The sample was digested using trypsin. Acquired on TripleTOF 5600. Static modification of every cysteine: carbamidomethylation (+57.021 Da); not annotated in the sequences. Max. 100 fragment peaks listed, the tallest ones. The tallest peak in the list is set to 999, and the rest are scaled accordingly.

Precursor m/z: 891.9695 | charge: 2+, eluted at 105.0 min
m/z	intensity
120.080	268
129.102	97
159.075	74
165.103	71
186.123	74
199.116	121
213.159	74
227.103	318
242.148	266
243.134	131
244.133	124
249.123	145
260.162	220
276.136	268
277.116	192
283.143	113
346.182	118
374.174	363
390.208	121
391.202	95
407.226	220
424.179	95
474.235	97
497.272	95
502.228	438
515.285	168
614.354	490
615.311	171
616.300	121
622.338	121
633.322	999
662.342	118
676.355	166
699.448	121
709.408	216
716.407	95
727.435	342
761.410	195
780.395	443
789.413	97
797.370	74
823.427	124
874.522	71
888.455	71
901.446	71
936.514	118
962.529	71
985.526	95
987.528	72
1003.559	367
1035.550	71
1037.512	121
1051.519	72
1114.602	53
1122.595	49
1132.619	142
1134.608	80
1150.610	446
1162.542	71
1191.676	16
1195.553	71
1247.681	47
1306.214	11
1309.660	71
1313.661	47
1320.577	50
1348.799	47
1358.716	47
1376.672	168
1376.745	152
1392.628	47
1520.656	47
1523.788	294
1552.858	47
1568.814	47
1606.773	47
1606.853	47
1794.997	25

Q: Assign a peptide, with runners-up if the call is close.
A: LTGKDVIFEFPEFQL (confidence 99%)

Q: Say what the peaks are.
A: 260.162 y_2+, 407.226 y_3+, 633.322 y_5+, 780.395 y_6+, 1568.814 y_13+, 515.285 b_5+, 614.354 b_6+, 727.435 b_7+, 1003.559 b_9+, 1150.610 b_10+, 1247.681 b_11+, 1523.788 b_13+, 243.134 y_2-NH3+, 390.208 y_3-NH3+, 615.311 y_5-H2O+, 616.300 y_5-NH3+, 497.272 b_5-H2O+, 985.526 b_9-H2O+, 1132.619 b_10-H2O+, 1358.716 b_12-H2O+, 699.448 a_7+, 186.123 internal GK, 213.159 internal VI, 227.103 internal PE, 244.133 internal KD, 276.136 internal FQ, 374.174 internal EFP, 120.080 immonium F

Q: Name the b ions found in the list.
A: b5, b6, b7, b9, b10, b11 and b13.